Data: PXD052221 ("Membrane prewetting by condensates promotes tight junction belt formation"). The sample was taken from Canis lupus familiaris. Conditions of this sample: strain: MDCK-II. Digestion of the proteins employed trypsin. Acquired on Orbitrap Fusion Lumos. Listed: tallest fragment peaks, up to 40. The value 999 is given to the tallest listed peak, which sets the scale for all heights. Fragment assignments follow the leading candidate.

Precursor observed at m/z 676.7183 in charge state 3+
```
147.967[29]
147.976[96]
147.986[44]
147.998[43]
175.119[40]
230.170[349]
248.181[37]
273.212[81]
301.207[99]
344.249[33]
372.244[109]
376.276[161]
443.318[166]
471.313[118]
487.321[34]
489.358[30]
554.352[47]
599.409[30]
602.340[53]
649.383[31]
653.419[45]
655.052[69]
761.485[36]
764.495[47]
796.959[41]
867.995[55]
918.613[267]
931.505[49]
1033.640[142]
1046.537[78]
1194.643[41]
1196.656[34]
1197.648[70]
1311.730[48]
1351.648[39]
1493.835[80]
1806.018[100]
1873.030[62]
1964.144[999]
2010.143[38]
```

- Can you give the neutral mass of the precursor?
  (m/z − 1.00728) × 3 = 2027.133 Da.

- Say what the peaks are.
  y1 +K[TMT6plex] = 376.276 | y4 +ANK[TMT6plex] = 918.613 | y5 +D = 1033.640 | y7 +YD = 1311.730 | b1 +[TMT6plex]-A = 301.207 | b2 +A = 372.244 | b3 +V = 471.313 | y9-CH4SO = 1493.835 | b4-CH4SO = 554.352 | b5-CH4SO = 653.419 | b7-CH4SO = 931.505 | b8-CH4SO = 1046.537 | a1 = 273.212 | a2 = 344.249 | a3 = 443.318 | whole tag = 230.170

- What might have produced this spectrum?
  [TMT6plex]-AAVM[Oxidation]VYDDANK[TMT6plex]K[TMT6plex]
How sure: 99%